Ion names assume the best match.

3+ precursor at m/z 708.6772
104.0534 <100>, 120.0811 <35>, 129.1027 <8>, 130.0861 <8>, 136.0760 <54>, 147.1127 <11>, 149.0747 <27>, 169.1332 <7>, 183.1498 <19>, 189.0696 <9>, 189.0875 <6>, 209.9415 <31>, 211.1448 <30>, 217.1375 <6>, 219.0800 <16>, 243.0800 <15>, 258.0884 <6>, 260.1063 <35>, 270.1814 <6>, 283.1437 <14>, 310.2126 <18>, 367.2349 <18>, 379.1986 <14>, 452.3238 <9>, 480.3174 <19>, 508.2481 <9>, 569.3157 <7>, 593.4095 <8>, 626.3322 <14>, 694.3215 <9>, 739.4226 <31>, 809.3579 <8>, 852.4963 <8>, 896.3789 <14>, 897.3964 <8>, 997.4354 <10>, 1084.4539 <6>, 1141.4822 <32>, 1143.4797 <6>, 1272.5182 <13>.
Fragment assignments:
147.11,y1
379.20,y3
508.25,y4
694.32,y5
809.36,y6
896.38,y7
997.44,y8
1084.45,y9
1141.48,y10
1272.52,y11
260.11,b2
569.32,b5
626.33,b6
739.42,b7
852.50,b8
129.10,y1-H2O
130.09,y1-NH3
243.08,b2-NH3
183.15,int(PL-CO)
189.07,int(MG)
189.09,int(ST)
211.14,int(PL)
270.18,int(LVG)
310.21,int(PLV)
367.23,int(PLVG)
480.32,int(PLVGI)
104.05,Imm-M
Leading candidate: MQPLVGIIMGSTSDWETMK
Match probability: 99%
Mods: none
Monoisotopic mass: 2123.0101 Da
Precursor mass error: -0.2 ppm
Bond coverage: 14 of 18
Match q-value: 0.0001
Protein match: N5-carboxyaminoimidazole ribonucleotide mutase (purE, P12044)
Position in protein: 1-19
Measured neutral mass: 2123.010 Da

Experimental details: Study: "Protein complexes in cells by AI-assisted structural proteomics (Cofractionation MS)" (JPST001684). The sample was obtained from Bacillus subtilis subsp. subtilis str. 168. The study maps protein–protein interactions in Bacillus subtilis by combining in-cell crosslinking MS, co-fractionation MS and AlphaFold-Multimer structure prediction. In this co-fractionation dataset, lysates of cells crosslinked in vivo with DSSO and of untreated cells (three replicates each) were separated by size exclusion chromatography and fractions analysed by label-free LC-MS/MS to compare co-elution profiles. Sample details: strain: 168. The protease used was trypsin. Recorded on Q Exactive.